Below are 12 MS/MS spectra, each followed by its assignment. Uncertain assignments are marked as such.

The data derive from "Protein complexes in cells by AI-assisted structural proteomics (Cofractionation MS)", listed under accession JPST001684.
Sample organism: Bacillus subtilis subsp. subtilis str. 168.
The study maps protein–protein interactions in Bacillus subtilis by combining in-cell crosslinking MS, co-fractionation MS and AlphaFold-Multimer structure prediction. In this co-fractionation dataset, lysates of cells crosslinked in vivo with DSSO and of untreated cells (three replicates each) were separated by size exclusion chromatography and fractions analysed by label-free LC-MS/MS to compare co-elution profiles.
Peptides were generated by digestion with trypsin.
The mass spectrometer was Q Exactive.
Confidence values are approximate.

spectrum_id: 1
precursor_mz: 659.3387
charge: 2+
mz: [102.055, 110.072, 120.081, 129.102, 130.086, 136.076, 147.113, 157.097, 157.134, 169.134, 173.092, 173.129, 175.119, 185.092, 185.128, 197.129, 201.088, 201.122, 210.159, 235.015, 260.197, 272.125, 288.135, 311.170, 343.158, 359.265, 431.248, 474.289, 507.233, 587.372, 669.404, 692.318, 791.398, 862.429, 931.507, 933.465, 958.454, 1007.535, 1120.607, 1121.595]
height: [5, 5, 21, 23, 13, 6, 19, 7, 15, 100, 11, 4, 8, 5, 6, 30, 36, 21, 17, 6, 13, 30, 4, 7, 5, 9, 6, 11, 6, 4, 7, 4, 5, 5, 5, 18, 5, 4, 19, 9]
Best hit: AEAIAAVCDDVLK, 0.90
Observed mass: 1316.663 Da
Fragment matches:
* 147.113 = y1
* 260.197 = y2
* 359.265 = y3
* 474.289 = y4
* 692.318 = y6
* 791.398 = y7
* 862.429 = y8
* 933.465 = y9
* 201.088 = b2
* 272.125 = b3
* 129.102 = y1-H2O
* 130.086 = y1-NH3
* 173.092 = a2
* 102.055 = imm. E

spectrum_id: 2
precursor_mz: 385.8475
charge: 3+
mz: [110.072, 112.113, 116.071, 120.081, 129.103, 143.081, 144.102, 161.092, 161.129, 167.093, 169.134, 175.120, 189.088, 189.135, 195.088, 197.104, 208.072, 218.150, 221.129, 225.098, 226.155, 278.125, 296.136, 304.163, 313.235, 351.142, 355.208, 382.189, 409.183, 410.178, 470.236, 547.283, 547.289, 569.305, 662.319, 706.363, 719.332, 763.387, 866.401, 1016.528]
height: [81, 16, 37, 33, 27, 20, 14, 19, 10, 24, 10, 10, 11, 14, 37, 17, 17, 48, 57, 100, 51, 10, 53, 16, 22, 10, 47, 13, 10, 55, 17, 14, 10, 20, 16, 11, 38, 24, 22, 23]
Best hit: STTFGDDKD(me)R, 0.55 or STTFGDDKDR(me), 0.20
Too few site-determining ions to place the modification firmly.
Observed mass: 1154.521 Da
Fragment matches (top candidate):
* 175.120 = y1
* 304.163 = y2
* 547.283 = y4
* 662.319 = y5
* 719.332 = y6
* 866.401 = y7
* 189.088 = b2
* 161.092 = a2
* 120.081 = imm. F

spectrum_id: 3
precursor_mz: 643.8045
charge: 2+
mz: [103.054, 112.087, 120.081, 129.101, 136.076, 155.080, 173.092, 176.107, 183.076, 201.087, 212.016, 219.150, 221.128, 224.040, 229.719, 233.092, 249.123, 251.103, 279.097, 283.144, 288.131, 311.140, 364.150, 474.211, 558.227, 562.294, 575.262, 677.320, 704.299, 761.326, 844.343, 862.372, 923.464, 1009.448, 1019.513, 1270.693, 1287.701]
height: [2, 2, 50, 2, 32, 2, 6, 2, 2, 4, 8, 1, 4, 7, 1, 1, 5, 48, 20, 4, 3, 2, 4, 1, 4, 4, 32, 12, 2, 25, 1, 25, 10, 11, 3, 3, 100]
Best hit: EAYFVDSNSVR, 0.65
Observed mass: 1285.594 Da
Fragment matches:
* 562.294 = y5
* 677.320 = y6
* 923.464 = y8
* 201.087 = b2
* 364.150 = b3
* 183.076 = b2-H2O
* 173.092 = a2
* 112.087 = imm. R-NH3
* 120.081 = imm. F
* 136.076 = imm. Y

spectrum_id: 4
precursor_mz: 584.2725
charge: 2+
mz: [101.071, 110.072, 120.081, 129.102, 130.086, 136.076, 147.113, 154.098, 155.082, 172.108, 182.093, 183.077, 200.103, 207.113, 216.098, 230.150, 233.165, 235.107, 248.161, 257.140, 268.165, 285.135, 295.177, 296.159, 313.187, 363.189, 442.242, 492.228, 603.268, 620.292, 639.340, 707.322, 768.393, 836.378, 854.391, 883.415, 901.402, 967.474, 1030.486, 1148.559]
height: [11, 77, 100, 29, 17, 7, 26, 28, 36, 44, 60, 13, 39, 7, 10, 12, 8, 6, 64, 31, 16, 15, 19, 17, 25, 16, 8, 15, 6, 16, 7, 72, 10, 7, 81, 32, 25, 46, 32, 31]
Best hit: HFDESTVYR(me), 0.60 or HFDE(me)STVYR, 0.25
Too few site-determining ions to place the modification firmly.
Observed mass: 1166.530 Da
Fragment matches (top candidate):
* 639.340 = y5
* 768.393 = y6
* 883.415 = y7
* 1030.486 = y8
* 285.135 = b2
* 172.108 = y1-NH3
* 257.140 = a2
* 110.072 = imm. H
* 120.081 = imm. F
* 136.076 = imm. Y

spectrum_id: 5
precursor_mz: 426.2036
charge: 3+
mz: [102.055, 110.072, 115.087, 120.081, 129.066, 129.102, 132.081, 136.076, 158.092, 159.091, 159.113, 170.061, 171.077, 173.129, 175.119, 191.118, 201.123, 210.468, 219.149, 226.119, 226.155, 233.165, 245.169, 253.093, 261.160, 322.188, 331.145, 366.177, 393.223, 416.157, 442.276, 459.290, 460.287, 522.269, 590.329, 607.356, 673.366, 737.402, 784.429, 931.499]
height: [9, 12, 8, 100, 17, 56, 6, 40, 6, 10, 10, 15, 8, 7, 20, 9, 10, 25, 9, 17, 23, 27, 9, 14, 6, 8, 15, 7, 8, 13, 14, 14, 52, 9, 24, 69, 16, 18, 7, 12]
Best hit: no peptide assigned
Observed mass: 1275.589 Da

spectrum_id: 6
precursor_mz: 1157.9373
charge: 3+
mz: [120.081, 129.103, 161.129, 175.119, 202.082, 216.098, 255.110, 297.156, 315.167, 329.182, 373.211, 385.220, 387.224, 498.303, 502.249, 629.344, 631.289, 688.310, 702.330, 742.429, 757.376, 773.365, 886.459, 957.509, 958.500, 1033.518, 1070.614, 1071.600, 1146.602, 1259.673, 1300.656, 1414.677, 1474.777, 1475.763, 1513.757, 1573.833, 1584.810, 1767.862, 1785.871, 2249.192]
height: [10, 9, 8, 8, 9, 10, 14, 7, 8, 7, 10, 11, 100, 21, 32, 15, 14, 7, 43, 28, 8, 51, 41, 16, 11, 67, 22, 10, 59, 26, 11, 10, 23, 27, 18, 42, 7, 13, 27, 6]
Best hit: DRIIMLGSAIDDNVANSIVSQLLFLAAEDPE(me)K, 0.85
Modified residues: methylation on E31
Molecular formula: C152H251N39O51S
Observed mass: 3470.790 Da
Fragment matches:
* 387.224 = y3
* 502.249 = y4
* 631.289 = y5
* 702.330 = y6
* 773.365 = y7
* 886.459 = y8
* 1033.518 = y9
* 1146.602 = y10
* 1259.673 = y11
* 1474.777 = y13
* 1573.833 = y14
* 385.220 = b3
* 498.303 = b4
* 629.344 = b5
* 742.429 = b6
* 957.509 = b9
* 1070.614 = b10
* 1300.656 = b12
* 1414.677 = b13
* 1513.757 = b14
* 757.376 = b14^2
* 1584.810 = b15
* 1785.871 = b17
* 129.103 = y1-H2O
* 255.110 = b2-NH3
* 1767.862 = b17-H2O
* 202.082 = int. NS
* 216.098 = int. SQ
* 297.156 = int. NSI-H2O
* 315.167 = int. NSI
* 329.182 = int. SQL
* 120.081 = imm. F

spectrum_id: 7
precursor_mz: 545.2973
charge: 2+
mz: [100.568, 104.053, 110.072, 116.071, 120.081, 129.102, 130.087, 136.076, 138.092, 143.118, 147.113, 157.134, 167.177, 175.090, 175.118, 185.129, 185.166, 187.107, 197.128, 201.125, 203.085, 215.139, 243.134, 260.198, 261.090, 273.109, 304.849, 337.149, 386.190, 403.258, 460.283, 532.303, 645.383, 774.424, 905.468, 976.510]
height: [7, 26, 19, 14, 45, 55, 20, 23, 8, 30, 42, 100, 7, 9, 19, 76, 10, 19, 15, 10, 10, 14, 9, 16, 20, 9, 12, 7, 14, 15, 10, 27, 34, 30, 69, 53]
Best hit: IAMEIEE(me)LK, 0.85 or IAMEIE(me)ELK, 0.05
Too few site-determining ions to place the modification firmly.
Modified residues: methylation on E7
Molecular formula: C48H84N10O16S
Observed mass: 1088.580 Da
Fragment matches (top candidate):
* 147.113 = y1
* 260.198 = y2
* 403.258 = y3
* 532.303 = y4
* 645.383 = y5
* 774.424 = y6
* 905.468 = y7
* 976.510 = y8
* 185.129 = b2
* 129.102 = y1-H2O
* 130.087 = y1-NH3
* 157.134 = a2
* 175.090 = int. AM-CO
* 203.085 = int. AM
* 215.139 = int. EI-CO
* 243.134 = int. EI
* 261.090 = int. ME
* 273.109 = int. EE(me)
* 386.190 = int. IEE(me)
* 104.053 = imm. M

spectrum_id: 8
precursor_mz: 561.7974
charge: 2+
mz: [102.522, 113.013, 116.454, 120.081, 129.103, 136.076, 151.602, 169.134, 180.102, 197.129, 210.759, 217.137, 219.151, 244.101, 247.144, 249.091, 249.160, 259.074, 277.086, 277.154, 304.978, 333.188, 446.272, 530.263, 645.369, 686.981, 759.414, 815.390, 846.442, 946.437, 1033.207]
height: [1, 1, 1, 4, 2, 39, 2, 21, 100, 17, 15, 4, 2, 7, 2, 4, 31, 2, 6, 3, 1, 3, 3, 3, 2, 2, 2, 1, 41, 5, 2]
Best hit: YISNAQIGSR(me), 0.85
Modified residues: methylation on R10
Molecular formula: C48H79N15O16
Observed mass: 1121.580 Da
Fragment matches:
* 333.188 = y3
* 446.272 = y4
* 645.369 = y6
* 759.414 = y7
* 846.442 = y8
* 277.154 = b2
* 249.160 = a2
* 136.076 = imm. Y

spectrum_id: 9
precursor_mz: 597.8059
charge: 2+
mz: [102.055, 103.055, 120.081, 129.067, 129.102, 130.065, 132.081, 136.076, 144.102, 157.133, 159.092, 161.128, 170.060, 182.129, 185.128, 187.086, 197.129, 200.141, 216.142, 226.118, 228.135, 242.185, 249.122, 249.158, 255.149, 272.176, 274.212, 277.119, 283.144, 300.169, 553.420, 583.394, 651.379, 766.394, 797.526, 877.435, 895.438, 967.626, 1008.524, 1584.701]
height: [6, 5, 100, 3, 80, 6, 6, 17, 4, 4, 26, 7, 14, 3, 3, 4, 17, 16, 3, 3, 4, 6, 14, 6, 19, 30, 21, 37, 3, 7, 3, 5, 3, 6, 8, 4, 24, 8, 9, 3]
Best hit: not identified
Observed mass: 1193.597 Da

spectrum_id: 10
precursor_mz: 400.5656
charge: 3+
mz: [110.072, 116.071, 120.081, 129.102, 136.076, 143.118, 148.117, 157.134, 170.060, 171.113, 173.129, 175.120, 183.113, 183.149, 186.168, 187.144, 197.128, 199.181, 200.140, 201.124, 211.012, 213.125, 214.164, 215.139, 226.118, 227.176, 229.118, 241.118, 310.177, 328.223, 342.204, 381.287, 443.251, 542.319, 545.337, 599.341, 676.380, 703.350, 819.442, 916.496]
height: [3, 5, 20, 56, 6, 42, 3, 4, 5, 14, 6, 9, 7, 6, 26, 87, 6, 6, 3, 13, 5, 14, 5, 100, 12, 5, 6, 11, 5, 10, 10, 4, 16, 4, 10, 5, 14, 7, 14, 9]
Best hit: AVLPE(me)MIERK, 0.75
Observed mass: 1198.675 Da
Fragment matches:
* 545.337 = y4
* 676.380 = y5
* 819.442 = y6
* 916.496 = y7
* 171.113 = b2
* 129.102 = y1-H2O
* 143.118 = a2

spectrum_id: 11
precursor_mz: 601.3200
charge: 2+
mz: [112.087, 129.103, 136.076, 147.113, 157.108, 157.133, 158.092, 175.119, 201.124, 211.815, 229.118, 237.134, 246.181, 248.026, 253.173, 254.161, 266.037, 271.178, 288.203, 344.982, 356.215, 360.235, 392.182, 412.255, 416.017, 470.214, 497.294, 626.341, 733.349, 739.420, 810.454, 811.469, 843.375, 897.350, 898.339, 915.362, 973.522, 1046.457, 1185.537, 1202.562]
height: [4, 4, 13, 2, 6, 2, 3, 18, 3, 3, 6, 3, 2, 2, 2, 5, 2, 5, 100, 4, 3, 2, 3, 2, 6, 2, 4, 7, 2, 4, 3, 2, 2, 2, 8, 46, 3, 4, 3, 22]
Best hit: IDYAIEHGRK, 0.98
Modified residues: none
Molecular formula: C53H84N16O16
Observed mass: 1200.625 Da
Peptide ends: one end was not made by the enzyme
Fragment matches:
* 147.113 = y1
* 360.235 = y3
* 497.294 = y4
* 626.341 = y5
* 739.420 = y6
* 810.454 = y7
* 973.522 = y8
* 229.118 = b2
* 392.182 = b3
* 129.103 = y1-H2O
* 201.124 = a2
* 112.087 = imm. R-NH3
* 136.076 = imm. Y

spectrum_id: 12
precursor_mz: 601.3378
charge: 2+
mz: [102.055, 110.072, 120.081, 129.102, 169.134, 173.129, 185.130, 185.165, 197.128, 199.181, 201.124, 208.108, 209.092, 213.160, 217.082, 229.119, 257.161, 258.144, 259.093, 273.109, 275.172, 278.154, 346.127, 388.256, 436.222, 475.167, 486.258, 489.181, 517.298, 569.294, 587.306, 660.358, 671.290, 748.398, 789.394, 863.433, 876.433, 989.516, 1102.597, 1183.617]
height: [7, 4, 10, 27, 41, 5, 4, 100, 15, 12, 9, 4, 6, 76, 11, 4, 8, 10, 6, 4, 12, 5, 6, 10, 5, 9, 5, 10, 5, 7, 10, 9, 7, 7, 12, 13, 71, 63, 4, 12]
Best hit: VLISEE(me)EIQK, 0.80
Observed mass: 1200.661 Da
Fragment matches:
* 275.172 = y2
* 388.256 = y3
* 517.298 = y4
* 660.358 = y5
* 789.394 = y6
* 876.433 = y7
* 989.516 = y8
* 1102.597 = y9
* 213.160 = b2
* 129.102 = y1-H2O
* 257.161 = y2-H2O
* 258.144 = y2-NH3
* 486.258 = y8-H2O^2
* 185.165 = a2
* 173.129 = int. IS-CO
* 201.124 = int. IS
* 217.082 = int. SE
* 273.109 = int. EE(me)
* 489.181 = int. SEE(me)E
* 102.055 = imm. E